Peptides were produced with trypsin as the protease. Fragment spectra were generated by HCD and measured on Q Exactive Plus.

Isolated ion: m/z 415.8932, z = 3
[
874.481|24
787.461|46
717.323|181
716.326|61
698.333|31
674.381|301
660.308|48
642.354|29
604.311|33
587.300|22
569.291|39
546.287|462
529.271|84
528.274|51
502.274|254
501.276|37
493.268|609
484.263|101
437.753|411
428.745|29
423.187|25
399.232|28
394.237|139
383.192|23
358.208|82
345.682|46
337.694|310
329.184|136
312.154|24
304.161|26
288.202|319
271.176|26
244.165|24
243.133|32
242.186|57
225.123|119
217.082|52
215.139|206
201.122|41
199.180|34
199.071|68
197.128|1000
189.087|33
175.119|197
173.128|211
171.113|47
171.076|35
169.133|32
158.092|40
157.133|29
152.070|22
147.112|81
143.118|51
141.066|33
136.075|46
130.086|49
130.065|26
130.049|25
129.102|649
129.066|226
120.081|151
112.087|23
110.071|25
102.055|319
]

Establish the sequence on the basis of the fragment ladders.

Since the precursor at m/z 415.8932 has charge 3+, its neutral mass is 1244.658 Da.

Here is the y series, read from the C-terminus and starting from water plus a proton (19.018):
y1 175.119: +156.101 = R
y2 288.202: +113.083 = L/I
y4 546.287: +258.085 = perhaps E + E
y5 674.381: +128.094 = K
y6 787.461: +113.080 = L/I
Intact peptide (MH+) less the final y ion: 458.20 = an unresolved gap

These singly charged ions give only part of the sequence: <458.20>LK<258.085>LR. L = Leu or Ile.

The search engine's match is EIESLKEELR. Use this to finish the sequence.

EIES accounts for the 458.20 gap (calc. 458.201).
EE accounts for the 258.085 gap (calc. 258.085).
Whole peptide: calculated 1244.661 Da, measured 1244.658.

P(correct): 99%
Assignments: 493.268 (y8-H2O²⁺), 546.287 (y4), 437.753 (y7²⁺), 102.055 (a1), 288.202 (y2), 337.694 (y5²⁺), 674.381 (y5), 502.274 (y8²⁺), 173.128 (SL-CO internal), 215.139 (a2), 175.119 (y1), 394.237 (y6²⁺), 329.184 (y5-NH3²⁺), 225.123 (b2-H2O), 199.071 (ES-H2O internal), 242.186 (LK internal), 217.082 (ES internal), 528.274 (y4-H2O), 787.461 (y6), 201.122 (SL internal), 158.092 (y1-NH3), 189.087 (ES-CO internal), 243.133 (b2), 428.745 (y7-H2O²⁺), 399.232 (y3-H2O), 271.176 (y2-NH3), 112.087 (Imm-R-NH3)